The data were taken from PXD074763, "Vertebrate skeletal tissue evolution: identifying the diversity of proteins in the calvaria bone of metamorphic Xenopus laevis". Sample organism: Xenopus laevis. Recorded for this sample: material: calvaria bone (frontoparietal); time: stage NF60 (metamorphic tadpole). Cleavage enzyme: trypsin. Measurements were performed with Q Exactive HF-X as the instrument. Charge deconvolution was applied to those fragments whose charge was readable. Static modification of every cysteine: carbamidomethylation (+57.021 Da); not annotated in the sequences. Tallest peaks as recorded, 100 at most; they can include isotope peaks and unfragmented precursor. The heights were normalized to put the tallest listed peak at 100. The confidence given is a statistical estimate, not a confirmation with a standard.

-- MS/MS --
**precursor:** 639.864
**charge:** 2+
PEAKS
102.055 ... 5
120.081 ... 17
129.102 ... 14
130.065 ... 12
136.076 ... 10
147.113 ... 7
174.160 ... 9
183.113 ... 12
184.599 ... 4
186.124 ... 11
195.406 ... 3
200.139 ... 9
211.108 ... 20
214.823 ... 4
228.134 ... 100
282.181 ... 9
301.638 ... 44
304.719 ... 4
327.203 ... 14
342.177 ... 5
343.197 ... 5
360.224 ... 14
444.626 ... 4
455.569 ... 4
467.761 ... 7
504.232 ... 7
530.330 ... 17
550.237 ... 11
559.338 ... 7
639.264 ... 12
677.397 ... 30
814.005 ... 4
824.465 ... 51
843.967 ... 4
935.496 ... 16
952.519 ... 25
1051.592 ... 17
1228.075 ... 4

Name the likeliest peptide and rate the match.
LNVQFFGLNVK (very strong, 99%)

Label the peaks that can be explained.
F immonium: 120.081
y1-H2O: 129.102
y1: 147.113
a2: 200.139
b2-NH3: 211.108
b2: 228.134
b3: 327.203
int(NVQ): 342.177
y3-NH3: 343.197
y3: 360.224
y5: 530.330
y6: 677.397
y7: 824.465
y8-NH3: 935.496
y8: 952.519
y9: 1051.592

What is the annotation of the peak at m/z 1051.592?
m/z 1051.592 represents y9, namely the last 9 residues (VQFFGLNVK), charge 1+.